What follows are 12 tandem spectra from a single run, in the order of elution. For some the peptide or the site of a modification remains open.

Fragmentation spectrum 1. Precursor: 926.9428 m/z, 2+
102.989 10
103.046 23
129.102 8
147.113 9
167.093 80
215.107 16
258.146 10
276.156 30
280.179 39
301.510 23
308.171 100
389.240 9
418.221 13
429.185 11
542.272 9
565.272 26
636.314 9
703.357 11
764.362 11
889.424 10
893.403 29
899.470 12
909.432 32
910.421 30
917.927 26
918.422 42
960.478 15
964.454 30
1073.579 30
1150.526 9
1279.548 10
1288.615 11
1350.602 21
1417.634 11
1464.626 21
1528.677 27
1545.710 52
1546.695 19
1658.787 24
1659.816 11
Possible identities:
  H[Carbamidomethyl]LQEAQEAGEEANIEK (90%)
What each peak is:
129.102  y1-H2O
147.113  y1
167.093  a1
258.146  y2-H2O
276.156  y2
280.179  a2
308.171  b2
389.240  y3
418.221  b3-H2O
565.272  b4
636.314  b5
703.357  y6
764.362  b6
889.424  y8
893.403  b7
917.927  precursor-H2O++
918.422  precursor-NH3++
960.478  y9
964.454  b8
1150.526  b10
1279.548  b11
1288.615  y12
1350.602  b12
1417.634  y13
1464.626  b13
1528.677  y14-NH3
1545.710  y14
1658.787  y15

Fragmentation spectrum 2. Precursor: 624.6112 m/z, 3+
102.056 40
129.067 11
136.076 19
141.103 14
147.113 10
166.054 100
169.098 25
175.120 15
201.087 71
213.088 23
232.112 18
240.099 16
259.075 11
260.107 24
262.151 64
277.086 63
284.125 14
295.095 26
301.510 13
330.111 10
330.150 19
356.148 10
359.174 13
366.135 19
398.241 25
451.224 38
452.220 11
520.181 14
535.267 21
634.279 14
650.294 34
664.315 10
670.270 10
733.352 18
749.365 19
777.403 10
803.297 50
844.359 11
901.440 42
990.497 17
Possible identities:
  S[Phospho]PSPAPADPAPAVQEDSR (60%)
  SPS[Phospho]PAPADPAPAVQEDSR (25%)
What each peak is, assuming the first:
102.056  Imm-E
175.120  y1
262.151  y2
284.125  int. PAD
451.224  y8++
520.181  b5
535.267  y10++
634.279  y5
733.352  y6
803.297  b8
901.440  y8

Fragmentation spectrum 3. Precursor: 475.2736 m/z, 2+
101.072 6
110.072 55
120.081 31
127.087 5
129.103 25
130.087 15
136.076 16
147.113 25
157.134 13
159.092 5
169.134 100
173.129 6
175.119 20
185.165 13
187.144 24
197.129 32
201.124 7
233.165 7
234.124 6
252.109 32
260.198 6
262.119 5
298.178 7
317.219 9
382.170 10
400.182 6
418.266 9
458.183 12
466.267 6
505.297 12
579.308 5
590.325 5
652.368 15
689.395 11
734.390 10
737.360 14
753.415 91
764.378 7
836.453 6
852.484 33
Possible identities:
  PVTFSTGIK (99%)
What each peak is:
120.081  Imm-F
129.103  y1-H2O
130.087  y1-NH3
147.113  y1
169.134  a2
197.129  b2
201.124  y4-NH3++
260.198  y2
298.178  b3
317.219  y3
418.266  y4
466.267  precursor-H2O++
505.297  y5
652.368  y6
753.415  y7
852.484  y8

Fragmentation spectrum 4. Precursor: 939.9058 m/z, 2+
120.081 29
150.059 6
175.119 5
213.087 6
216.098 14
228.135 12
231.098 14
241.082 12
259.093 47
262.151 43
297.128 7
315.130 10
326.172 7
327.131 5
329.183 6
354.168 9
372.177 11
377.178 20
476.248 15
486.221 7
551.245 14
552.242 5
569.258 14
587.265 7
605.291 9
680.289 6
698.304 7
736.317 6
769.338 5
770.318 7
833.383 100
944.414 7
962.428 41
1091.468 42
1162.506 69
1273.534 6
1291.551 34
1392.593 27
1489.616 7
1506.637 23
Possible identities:
  EEINTEAEEPMEVDSR as its M+1 isotope (99%)
What each peak is:
175.119  y1
216.098  int. NT
228.135  int. IN
231.098  a2
241.082  b2-H2O
259.093  b2
262.151  y2
329.183  int. INT
354.168  b3-H2O
372.177  b3
377.178  y3
476.248  y4
486.221  b4
569.258  b5-H2O
587.265  b5
605.291  y5
698.304  b6-H2O
769.338  b7-H2O
770.318  b7-NH3
833.383  y7
944.414  y8-H2O
962.428  y8
1091.468  y9
1162.506  y10
1273.534  b11
1291.551  y11
1392.593  y12
1489.616  y13-NH3
1506.637  y13

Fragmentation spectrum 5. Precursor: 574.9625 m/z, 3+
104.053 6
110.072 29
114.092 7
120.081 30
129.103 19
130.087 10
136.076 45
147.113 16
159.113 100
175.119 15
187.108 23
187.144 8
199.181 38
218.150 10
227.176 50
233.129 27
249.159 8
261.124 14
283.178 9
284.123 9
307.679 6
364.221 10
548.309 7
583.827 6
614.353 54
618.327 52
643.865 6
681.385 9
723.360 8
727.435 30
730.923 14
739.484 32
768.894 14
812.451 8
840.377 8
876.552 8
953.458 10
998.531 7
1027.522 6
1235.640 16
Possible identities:
  SVDSVPK[Carbamidomethyl]LVNDYMAK (35%)
What each peak is:
104.053  Imm-M
129.103  y1-H2O
130.087  y1-NH3
136.076  Imm-Y
147.113  y1
159.113  a2
187.108  b2
218.150  y2
283.178  int. PK[Carbamidomethyl]
284.123  b3-H2O
618.327  y10++
768.894  y13++
840.377  y7
953.458  y8
1235.640  y10

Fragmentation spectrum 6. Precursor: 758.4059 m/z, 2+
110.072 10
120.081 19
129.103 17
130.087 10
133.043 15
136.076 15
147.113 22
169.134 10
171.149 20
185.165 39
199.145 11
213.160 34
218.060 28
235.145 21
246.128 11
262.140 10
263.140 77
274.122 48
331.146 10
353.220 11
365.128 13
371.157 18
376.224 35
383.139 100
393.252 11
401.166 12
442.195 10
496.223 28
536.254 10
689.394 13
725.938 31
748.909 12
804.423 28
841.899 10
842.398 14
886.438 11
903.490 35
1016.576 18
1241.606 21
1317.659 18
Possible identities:
  VVDDALVDSSVLGAR (90%)
What each peak is:
171.149  a2
199.145  b2
689.394  y7
804.423  y8
903.490  y9
1016.576  y10
1317.659  y13

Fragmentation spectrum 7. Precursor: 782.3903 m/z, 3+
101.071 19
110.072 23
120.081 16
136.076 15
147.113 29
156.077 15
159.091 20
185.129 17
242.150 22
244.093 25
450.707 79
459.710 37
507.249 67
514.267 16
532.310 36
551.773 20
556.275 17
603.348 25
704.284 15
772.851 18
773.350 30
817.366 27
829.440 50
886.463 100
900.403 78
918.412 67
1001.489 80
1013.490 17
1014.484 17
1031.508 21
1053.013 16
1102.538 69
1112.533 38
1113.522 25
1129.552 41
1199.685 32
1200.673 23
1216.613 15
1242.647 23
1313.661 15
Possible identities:
  HFC[Carbamidomethyl]ATSLTIAIQDGPEAGQTVK as its M+1 isotope (99%)
What each peak is:
101.071  Imm-Q
110.072  Imm-H
120.081  Imm-F
147.113  y1
185.129  int. IA
242.150  int. IQ
244.093  int. QD
450.707  b8-H2O++
459.710  b8++
507.249  b9-H2O++
532.310  y5
551.773  b10++
556.275  y11-H2O++
603.348  y6
704.284  b6
817.366  b7
829.440  y8
886.463  y9
900.403  b8-H2O
918.412  b8
1001.489  y10
1013.490  b9-H2O
1031.508  b9
1102.538  b10
1112.533  y11-NH3
1129.552  y11
1242.647  y12
1313.661  y13

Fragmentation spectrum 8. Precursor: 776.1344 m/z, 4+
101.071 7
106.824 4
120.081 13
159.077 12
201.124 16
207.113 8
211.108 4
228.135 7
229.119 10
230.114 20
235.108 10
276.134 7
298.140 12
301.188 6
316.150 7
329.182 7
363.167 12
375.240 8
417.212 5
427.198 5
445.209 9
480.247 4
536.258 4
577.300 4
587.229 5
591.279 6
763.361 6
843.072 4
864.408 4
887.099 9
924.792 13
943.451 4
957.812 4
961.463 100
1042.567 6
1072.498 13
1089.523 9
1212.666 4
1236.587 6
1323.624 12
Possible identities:
  TGAVIDQQQIQHTLHHQLDSTVSC[Carbamidomethyl]LDR as its M+1 isotope (35%)
What each peak is:
101.071  Imm-Q
159.077  b2
230.114  b3
301.188  a4
329.182  b4
887.099  y22+++
924.792  y23+++
957.812  y24+++

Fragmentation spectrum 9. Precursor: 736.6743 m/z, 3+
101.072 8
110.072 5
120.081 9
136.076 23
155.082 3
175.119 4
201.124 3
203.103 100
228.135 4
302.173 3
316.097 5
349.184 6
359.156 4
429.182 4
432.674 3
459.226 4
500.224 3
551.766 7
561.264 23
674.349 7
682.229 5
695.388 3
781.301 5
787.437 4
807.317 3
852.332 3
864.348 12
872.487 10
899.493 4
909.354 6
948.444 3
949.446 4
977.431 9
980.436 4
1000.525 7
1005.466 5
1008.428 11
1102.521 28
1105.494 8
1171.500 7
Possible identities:
  YGHAAC[Carbamidomethyl]FGLQPGC[Carbamidomethyl]LLPDSSR as its M+2 isotope (80%)
  YGHAAC[Carbamidomethyl]FGLQ[Deamidated]PGC[Carbamidomethyl]LLPDSSR as its M+1 isotope (10%)
What each peak is, assuming the first:
101.072  Imm-Q
110.072  Imm-H
120.081  Imm-F
136.076  Imm-Y
175.119  y1
349.184  y3
429.182  b4
432.674  b8++
500.224  b5
561.264  y5
674.349  y6
787.437  y7
807.317  b7
864.348  b8
977.431  b9
1105.494  b10

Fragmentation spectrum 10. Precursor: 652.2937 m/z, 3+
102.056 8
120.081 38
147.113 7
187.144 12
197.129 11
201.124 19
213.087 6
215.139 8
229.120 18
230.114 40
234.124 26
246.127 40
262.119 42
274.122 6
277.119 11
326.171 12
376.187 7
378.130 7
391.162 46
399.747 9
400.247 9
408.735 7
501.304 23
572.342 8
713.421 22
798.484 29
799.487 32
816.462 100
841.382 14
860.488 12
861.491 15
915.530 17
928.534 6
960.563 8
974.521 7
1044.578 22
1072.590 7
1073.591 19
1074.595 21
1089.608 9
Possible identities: no confident match

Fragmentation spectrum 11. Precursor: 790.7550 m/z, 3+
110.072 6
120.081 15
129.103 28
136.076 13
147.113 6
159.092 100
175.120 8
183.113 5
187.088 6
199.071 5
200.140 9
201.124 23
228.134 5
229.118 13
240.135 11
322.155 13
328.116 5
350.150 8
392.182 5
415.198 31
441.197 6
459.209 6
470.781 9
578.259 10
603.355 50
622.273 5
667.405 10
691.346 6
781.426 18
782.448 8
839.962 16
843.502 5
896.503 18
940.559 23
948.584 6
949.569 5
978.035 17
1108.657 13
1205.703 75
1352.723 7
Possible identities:
  DLWYLDTEKPPAPSQVQLIR as its M+1 isotope (99%)
What each peak is:
136.076  Imm-Y
159.092  Imm-W
175.120  y1
200.140  int. QV-CO
201.124  a2
228.134  int. QV
229.118  b2
322.155  int. WY-CO
350.150  int. WY
392.182  int. YLD
415.198  b3
459.209  int. LDTE
470.781  y8++
578.259  b4
603.355  y11++
667.405  y12++
691.346  b5
782.448  y14++
839.962  y15++
843.502  y7
896.503  y16++
940.559  y8
978.035  y17++
1108.657  y10
1205.703  y11

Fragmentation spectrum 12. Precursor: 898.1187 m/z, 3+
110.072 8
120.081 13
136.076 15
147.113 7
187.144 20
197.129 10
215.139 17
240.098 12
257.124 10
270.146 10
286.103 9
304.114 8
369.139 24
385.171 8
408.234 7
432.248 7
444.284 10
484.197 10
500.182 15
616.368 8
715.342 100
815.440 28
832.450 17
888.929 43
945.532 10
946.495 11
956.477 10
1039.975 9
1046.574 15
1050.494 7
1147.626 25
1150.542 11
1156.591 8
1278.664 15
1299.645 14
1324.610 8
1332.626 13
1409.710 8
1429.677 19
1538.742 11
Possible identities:
  STVFLSVGAIEGTPPSSDMPSLQQSR as its M+1 isotope (60%)
What each peak is:
120.081  Imm-F
270.146  b3-H2O
385.171  int. EGTP
715.342  y13++
815.440  y7
1332.626  y12
1429.677  y13

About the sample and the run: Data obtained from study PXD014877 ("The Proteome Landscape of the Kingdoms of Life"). Experimental condition: organism: Gallus gallus; fraction: high-pH fraction 7. The sample was digested using trypsin. Measured on Q Exactive (HCD).